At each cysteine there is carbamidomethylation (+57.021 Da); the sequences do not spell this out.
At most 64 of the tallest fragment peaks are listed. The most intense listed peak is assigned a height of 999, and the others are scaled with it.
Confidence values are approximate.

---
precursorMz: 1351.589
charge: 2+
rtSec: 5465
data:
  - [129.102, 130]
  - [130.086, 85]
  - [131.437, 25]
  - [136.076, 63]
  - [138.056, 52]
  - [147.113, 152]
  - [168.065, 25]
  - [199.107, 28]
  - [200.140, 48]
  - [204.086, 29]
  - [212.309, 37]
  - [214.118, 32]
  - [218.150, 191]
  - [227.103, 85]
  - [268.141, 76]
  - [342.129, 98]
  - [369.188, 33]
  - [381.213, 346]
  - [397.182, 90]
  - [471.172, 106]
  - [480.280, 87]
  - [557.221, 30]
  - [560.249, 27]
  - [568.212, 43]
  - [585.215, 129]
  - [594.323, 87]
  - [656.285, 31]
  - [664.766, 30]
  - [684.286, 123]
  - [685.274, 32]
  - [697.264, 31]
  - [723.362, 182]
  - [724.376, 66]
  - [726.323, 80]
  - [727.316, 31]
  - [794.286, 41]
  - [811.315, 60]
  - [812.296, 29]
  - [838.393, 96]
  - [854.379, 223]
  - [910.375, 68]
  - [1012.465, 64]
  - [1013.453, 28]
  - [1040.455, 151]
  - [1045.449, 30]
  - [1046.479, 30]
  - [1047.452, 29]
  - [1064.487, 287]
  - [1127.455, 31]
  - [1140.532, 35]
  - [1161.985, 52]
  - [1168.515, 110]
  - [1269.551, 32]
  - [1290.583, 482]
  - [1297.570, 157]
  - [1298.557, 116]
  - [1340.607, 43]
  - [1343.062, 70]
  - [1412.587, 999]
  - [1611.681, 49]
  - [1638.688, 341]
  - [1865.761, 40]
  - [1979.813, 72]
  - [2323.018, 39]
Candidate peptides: {"(pyro)-QREPTMQWQEDPEPEDENVYAK": 0.99}
Modified residues: cyclisation to pyroglutamate on the N-terminus
Calculated monoisotopic mass: 2701.1602 Da
Bond coverage: 16 of 21
Precursor neutral mass: 2701.163 Da
Order not fixed by the main ion series: Q1-R2, P4-M6, P12-E13, P14-E15
Assigned peaks: 1412.587 = b11+, 1290.583 = y11+, 381.213 = y3+, 1638.688 = b13+, 1064.487 = y9+, 854.379 = b7+, 218.150 = y2+, 723.362 = y6+, 1297.570 = b10+, 147.113 = y1+, 1040.455 = b8+, 129.102 = y1-H2O+, 585.215 = internal PEDEN, 684.286 = internal PEDENV, 1168.515 = b9+, 471.172 = internal EDPE, 342.129 = internal EDP, 838.393 = y7+, 397.182 = b3+, 594.323 = y5+, 480.280 = y4+, 227.103 = internal EP, 130.086 = y1-NH3+, 726.323 = b6+, 268.141 = b2+, 1979.813 = b16+, 1343.062 = prec-NH3++, 1012.465 = a8+, 136.076 = imm(Y), 200.140 = y2-H2O+, 369.188 = a3+, 214.118 = internal NV, 697.264 = internal PEPEDE, 1045.449 = y17-H2O++, 1046.479 = y9-H2O+, 1047.452 = y9-NH3+, 199.107 = internal PT

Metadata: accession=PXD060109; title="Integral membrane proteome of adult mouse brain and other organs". Taxon: Mus musculus. Sample details: genotype: wild type; material: heart; extract: integral membrane fraction (carbonate-extracted); time: adult. Digestion protease: trypsin.